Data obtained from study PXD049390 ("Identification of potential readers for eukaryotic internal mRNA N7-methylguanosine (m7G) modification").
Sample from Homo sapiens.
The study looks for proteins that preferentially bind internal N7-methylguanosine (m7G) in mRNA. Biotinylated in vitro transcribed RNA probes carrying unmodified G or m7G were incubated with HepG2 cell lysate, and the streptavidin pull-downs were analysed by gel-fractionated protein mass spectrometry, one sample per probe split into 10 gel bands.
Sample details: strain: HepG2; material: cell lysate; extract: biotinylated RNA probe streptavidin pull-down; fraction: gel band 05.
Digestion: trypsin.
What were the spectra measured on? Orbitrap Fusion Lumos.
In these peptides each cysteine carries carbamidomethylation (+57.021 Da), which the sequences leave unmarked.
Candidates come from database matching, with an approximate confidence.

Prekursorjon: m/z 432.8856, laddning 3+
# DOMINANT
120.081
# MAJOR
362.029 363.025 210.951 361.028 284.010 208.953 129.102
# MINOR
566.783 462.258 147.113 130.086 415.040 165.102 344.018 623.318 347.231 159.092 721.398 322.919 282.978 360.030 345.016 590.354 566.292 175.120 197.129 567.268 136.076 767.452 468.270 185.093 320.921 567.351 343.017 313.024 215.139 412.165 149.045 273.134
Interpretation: FQNWMKN(+0.98)SLK (confidence 99%)
Modifications: deamidation on N7
Molecular formula: C59H89N15O16S
Bonds covered: 5 of 9
Protein: Cell growth-regulating nucleolar protein (LYAR, Q9NX58)
Position in protein: 114-123
Neutral mass: 1295.635 Da
Residues whose order the peaks leave open: F1-W4, S8-L9
Explained peaks:
  120.081 imm F
  129.102 y1-H2O
  130.086 y1-NH3
  147.113 y1
  159.092 imm W
  347.231 y3
  462.258 y4
  566.292 y9-H2O++
  566.783 y9-NH3++
  567.268 b9-NH3++
  590.354 y5
  721.398 y6